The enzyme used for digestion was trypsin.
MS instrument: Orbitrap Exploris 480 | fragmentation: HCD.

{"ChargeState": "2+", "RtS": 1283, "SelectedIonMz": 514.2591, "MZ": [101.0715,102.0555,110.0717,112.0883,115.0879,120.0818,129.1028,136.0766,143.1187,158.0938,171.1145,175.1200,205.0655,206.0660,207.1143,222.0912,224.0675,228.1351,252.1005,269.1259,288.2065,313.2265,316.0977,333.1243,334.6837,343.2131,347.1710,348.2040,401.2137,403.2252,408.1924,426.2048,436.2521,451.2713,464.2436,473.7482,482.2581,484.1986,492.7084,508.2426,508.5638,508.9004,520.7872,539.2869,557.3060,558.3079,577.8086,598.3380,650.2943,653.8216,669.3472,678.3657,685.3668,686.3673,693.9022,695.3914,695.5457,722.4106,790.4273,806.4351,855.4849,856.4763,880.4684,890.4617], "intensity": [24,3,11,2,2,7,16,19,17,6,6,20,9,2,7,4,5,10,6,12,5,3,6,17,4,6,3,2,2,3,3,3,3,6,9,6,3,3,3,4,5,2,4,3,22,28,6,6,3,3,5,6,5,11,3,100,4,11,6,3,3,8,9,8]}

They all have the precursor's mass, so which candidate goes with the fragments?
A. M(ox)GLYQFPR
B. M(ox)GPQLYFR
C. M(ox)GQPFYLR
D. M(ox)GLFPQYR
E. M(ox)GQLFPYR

It's C: M(ox)GQPFYLR. Series b and y, matched ions: 3 for A, 4 for B, 8 for C, 3 for D and 6 for E.

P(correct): 0.99
Fragment matches: 695.3914 [y5], 101.0715 [immonium Q], 175.1200 [y1], 136.0766 [immonium Y], 333.1243 [b3], 269.1259 [b3-CH4SO], 880.4684 [y7], 205.0655 [b2], 120.0818 [immonium F], 316.0977 [b3-NH3], 158.0938 [y1-NH3], 451.2713 [y3], 598.3380 [y4], 678.3657 [y5-NH3], 288.2065 [y2], 408.1924 [PFY internal], 482.2581 [precursor-CH4SO(2+)], 112.0883 [immonium R-NH3]
Likely co-fragmented peptide: GLGLQPLGDR, charge 2, m/z 513.29; its peaks: 171.1145 [b2], 228.1351 [b3], 347.1710 [y3], 557.3060 [y5], 685.3668 [y6]